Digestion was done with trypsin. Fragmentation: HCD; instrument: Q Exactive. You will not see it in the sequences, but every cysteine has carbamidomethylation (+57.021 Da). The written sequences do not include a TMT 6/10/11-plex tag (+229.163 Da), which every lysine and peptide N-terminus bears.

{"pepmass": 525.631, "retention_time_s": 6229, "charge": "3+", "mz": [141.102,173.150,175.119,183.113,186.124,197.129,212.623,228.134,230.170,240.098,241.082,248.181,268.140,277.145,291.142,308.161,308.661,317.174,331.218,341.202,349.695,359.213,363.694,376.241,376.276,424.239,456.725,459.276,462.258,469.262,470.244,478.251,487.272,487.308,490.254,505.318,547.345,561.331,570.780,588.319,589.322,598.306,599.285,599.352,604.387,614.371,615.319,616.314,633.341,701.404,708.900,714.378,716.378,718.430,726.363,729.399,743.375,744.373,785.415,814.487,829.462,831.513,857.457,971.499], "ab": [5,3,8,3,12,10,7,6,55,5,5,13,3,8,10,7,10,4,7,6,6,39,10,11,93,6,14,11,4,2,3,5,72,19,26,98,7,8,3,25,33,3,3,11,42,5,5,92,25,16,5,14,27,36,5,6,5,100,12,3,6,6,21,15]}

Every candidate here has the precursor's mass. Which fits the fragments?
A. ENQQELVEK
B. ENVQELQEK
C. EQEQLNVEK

C.

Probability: 99%
Marked peaks: int(LN) at 228.134 | intact tag at 230.170 | a1 at 331.218 | b1 at 359.213 | y1 at 376.276 | a2 at 459.276 | b2-18 at 469.262 | b2-17 at 470.244 | b2 at 487.272 | y2-18 at 487.308 | y2 at 505.318 | a3 at 588.319 | b3-18 at 598.306 | b3-17 at 599.285 | y3 at 604.387 | b3 at 616.314 | y4-17 at 701.404 | a4 at 716.378 | y4 at 718.430 | b4-18 at 726.363 | b4 at 744.373 | y5-17 at 814.487 | a5 at 829.462 | y5 at 831.513 | b5 at 857.457 | b6 at 971.499